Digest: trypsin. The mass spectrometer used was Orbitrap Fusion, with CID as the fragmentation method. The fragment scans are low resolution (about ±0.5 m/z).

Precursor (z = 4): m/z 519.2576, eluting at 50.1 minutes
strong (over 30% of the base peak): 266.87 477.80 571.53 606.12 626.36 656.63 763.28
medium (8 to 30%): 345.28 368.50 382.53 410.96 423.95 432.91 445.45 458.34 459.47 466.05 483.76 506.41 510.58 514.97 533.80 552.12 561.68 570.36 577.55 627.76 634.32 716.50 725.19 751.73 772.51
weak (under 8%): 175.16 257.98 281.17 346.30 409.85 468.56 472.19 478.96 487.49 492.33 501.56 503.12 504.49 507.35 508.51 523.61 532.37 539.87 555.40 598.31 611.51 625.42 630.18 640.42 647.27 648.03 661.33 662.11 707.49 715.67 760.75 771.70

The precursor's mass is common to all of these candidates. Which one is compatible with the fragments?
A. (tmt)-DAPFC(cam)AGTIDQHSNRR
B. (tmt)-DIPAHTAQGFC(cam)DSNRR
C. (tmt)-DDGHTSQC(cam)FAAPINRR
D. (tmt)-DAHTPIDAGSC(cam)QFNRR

Candidate B. Looking at matched b and y ions, we get 11 for A, 26 for B, 7 for C and 10 for D.

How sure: near certain
Annotation:
656.63 → y11++
477.80 → y7++ or y12-H2O+++
626.36 → b4+
606.12 → y10++
266.87 → y4++
763.28 → b5+ or b12-H2O++
483.76 → y12+++
577.55 → y15+++
382.53 → b5++
345.28 → b1+
514.97 → prec-H2O++++
458.34 → b2+
634.32 → b10++ or b15+++
432.91 → b6++
506.41 → y8++
570.36 → y9++
725.19 → y12++
445.45 → y3+
175.16 → y1+
555.40 → b3+